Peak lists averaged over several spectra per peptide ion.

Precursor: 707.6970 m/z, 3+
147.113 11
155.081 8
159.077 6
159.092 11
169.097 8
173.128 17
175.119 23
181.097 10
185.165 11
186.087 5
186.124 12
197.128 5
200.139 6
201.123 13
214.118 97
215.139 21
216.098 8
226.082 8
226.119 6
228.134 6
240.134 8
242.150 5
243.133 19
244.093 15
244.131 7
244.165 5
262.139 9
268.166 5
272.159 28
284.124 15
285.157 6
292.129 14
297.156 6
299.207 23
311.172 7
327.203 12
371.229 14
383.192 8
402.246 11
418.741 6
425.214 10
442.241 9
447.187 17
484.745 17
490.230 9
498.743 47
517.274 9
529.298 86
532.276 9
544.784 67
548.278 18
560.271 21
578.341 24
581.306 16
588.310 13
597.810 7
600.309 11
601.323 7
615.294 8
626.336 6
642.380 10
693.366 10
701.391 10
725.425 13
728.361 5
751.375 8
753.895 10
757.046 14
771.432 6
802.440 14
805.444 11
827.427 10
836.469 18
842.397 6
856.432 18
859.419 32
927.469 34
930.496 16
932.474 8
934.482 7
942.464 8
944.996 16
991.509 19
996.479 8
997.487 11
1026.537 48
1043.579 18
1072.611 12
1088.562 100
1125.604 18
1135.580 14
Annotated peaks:
- 175.119: y1
- 240.134: b2-H2O
- 490.230: b8-NH3 2+
- 498.743: b8 2+
- 548.278: b9 2+
- 578.341: y5
- 597.810: b10 2+
- 615.294: b5
- 693.366: y6
- 753.895: y13 2+
- 842.397: b7-NH3
- 856.432: y7
- 859.419: b7
- 927.469: y8
- 932.474: y16 2+
- 996.479: b8
- 1026.537: y9
- 1125.604: y10
Assignment: KEDELPFHVVAYDFGAKR 0.99
Molecular formula: C98H145N25O28
Protein: Carbamoyl phosphate synthase small chain (carA, P0A6F1)
Taxon: Escherichia coli

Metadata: The biological material was derived from Escherichia coli. Fragmentation used: HCD.